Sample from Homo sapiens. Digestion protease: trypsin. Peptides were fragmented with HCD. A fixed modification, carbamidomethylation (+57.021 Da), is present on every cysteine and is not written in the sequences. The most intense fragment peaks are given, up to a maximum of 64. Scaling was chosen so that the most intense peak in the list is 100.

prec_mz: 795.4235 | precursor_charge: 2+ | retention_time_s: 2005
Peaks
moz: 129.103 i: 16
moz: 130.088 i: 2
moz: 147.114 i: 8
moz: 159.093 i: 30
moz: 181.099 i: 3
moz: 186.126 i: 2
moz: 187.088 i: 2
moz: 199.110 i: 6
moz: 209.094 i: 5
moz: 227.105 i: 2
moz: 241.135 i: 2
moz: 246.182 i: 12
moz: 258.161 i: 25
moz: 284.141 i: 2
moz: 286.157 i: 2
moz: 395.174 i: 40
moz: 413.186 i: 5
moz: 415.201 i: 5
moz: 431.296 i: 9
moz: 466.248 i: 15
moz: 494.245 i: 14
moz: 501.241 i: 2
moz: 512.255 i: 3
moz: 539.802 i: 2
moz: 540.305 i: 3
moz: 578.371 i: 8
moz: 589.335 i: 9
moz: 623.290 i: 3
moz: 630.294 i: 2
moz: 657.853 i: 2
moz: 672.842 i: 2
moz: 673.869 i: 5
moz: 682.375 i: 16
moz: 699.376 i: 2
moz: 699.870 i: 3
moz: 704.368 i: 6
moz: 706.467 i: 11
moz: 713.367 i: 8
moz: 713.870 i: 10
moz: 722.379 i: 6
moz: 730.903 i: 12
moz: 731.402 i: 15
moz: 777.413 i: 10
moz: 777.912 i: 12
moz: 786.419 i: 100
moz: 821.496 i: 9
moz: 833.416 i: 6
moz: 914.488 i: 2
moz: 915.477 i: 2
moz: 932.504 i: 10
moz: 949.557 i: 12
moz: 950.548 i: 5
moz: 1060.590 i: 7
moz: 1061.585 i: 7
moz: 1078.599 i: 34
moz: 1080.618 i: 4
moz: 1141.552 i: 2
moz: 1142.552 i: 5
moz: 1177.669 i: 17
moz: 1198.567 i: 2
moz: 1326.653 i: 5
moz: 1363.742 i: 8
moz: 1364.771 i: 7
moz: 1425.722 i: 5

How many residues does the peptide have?
A total of 13 residues.

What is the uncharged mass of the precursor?
It is 1588.832 Da, since (m/z − 1.00728) × 2 gives that value.

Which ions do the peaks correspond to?
147.114 (y1); 246.182 (y2); 431.296 (y4); 578.371 (y5); 706.467 (y6); 821.496 (y7); 949.557 (y8); 1078.599 (y9); 539.802 (y9 2+); 1177.669 (y10); 589.335 (y10 2+); 1363.742 (y11); 682.375 (y11 2+); 730.903 (y12 2+); 227.105 (b2); 413.186 (b3); 512.255 (b4); 672.842 (b11 2+); 722.379 (b12 2+); 129.103 (y1-H2O); 130.088 (y1-NH3); 1060.590 (y9-H2O); 1061.585 (y9-NH3); 673.869 (y11-NH3 2+); 209.094 (b2-H2O); 395.174 (b3-H2O); 494.245 (b4-H2O); 623.290 (b5-H2O); 1141.552 (b9-H2O); 1198.567 (b10-H2O); 1326.653 (b11-H2O); 1425.722 (b12-H2O); 713.367 (b12-H2O 2+); 713.870 (b12-NH3 2+); 199.110 (a2); 786.419 (precursor-H2O 2+); 186.126 (internal GK); 258.161 (internal WV-CO); 284.141 (internal PW); 286.157 (internal WV); 415.201 (internal WVE); 159.093 (imm. W); 540.305 (y9 2+ M+1); 731.402 (y12 2+ M+1)

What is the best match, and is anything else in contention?
EPWVEQDKFGKVK
Match probability: 99%

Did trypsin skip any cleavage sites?
2 missed, following K8 and K11.